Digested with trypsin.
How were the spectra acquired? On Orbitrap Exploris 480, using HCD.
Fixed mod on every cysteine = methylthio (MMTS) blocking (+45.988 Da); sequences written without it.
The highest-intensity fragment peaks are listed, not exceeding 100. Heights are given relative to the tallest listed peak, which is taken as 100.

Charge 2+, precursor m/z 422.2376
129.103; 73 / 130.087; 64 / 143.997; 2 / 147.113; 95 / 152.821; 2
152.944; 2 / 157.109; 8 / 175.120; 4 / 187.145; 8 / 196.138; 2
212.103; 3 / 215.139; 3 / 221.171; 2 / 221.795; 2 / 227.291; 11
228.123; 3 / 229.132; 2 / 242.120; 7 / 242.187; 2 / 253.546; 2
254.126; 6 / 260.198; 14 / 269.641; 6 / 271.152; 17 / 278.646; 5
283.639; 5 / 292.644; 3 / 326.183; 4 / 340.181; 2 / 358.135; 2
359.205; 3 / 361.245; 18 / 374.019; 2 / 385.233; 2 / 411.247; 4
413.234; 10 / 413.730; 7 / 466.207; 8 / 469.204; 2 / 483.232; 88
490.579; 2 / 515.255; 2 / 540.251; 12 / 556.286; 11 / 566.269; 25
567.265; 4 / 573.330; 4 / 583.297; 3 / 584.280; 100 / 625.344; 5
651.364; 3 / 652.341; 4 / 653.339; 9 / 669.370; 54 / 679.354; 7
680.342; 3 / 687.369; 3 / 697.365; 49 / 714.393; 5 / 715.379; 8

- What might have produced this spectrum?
  #1 RNPDTLK (95%)

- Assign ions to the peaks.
  147.113  y1
260.198  y2
361.245  y3
573.330  y5
687.369  y6
271.152  b2
483.232  b4
242.120  b4++
584.280  b5
292.644  b5++
697.365  b6
129.103  y1-H2O
130.087  y1-NH3
242.187  y2-H2O
254.126  b2-NH3
466.207  b4-NH3
566.269  b5-H2O
283.639  b5-H2O++
679.354  b6-H2O
680.342  b6-NH3
340.181  b6-H2O++
556.286  a5
669.370  a6
413.234  precursor-H2O++
413.730  precursor-NH3++
187.145  int TL-CO
212.103  int NP
215.139  int TL

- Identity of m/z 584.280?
  The ion observed at m/z 584.280 is b5. It represents the first 5 residues (RNPDT), charge 1+.

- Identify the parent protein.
  Hsp70-Hsp90 organizing protein 1 (HOP1, Q9LNB6), residues 354 to 360 (not unique: other genes encoding it, 6).

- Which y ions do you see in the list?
  y1, y2, y3, y5 and y6.